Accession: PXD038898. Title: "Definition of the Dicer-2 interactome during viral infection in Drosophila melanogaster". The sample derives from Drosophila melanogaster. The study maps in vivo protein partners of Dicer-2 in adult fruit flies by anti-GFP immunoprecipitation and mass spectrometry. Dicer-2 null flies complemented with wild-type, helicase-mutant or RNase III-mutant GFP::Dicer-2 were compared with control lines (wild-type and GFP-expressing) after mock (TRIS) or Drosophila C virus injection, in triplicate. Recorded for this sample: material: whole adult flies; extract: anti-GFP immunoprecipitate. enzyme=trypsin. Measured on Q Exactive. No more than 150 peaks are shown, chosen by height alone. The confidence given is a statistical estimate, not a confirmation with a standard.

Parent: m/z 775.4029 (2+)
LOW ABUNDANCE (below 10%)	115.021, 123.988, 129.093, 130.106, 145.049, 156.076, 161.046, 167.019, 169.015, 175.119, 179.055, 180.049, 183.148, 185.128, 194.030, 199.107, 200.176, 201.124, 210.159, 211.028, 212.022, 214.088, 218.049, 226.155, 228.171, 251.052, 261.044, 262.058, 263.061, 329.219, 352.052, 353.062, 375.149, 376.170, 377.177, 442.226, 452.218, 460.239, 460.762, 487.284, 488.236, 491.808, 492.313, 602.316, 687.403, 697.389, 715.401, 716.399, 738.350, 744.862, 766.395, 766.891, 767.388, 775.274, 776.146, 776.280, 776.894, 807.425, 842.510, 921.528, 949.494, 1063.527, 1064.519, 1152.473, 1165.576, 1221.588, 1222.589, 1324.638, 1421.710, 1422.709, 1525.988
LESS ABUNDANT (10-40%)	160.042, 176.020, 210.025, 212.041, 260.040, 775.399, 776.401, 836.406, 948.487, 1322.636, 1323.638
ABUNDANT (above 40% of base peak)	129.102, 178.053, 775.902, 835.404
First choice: KVTGTDIPSAQYGGR (prob. 99%)
Molecular formula: C66H108N20O23 | Calculated mass: 1548.7896 Da | Precursor mass error: +1.0 ppm | Matched intensity: 48% | Bonds covered: 9 of 14 | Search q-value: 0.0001 | Species: Drosophila melanogaster
Peak labels:
175.119 → y1 +R
452.218 → y4 +YGG
738.350 → y7 +SAQ
835.404 → y8 +P
948.487 → y9 +I
1063.527 → y10 +D
1221.588 → y12 +GT
1322.636 → y13 +T
1421.710 → y14 +V
228.171 → b2 +KV
329.219 → b3 +T
487.284 → b5 +GT
602.316 → b6 +D
715.401 → b7 +I
210.159 → b2-H2O
697.389 → b7-H2O
200.176 → a2
687.403 → a7
766.395 → precursor-H2O++
766.891 → precursor-NH3++
775.399 → precursor++
375.149 → internal TGTD
716.399 → b7 isotope
767.388 → precursor-NH3++ isotope
775.902 → precursor++ isotope
776.401 → precursor++ 2nd isotope
836.406 → y8 isotope
949.494 → y9 isotope
1222.589 → y12 isotope
1323.638 → y13 isotope
1324.638 → y13 2nd isotope
1422.709 → y14 isotope